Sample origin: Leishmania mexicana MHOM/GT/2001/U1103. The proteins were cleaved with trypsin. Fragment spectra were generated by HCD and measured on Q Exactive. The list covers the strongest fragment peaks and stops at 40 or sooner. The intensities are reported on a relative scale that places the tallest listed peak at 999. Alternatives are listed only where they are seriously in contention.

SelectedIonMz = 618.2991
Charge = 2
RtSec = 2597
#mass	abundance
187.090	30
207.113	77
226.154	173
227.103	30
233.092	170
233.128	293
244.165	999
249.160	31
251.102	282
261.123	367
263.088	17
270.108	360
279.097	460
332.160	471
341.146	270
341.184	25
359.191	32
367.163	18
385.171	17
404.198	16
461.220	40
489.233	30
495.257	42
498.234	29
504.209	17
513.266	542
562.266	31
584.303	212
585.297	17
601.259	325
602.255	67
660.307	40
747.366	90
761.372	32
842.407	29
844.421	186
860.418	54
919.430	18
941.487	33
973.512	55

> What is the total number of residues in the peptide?
A total of 11 residues.

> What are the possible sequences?
YDIPYAPGDPK (prob. 0.99)

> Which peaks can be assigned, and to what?
226.154 [y2-H2O+], 233.128 [int PY-CO], 244.165 [y2+], 251.102 [a2+], 261.123 [int PY], 270.108 [int PGD], 279.097 [b2+], 332.160 [int PYA], 341.146 [int APGD], 341.184 [y3-H2O+], 359.191 [y3+], 367.163 [int PGDP], 489.233 [b4+], 495.257 [y5-H2O+], 513.266 [y5+], 584.303 [y6+], 601.259 [int PYAPGD], 747.366 [y7+], 844.421 [y8+]

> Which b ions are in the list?
b2 and b4.

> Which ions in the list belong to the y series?
y2, y3, y5, y6, y7 and y8.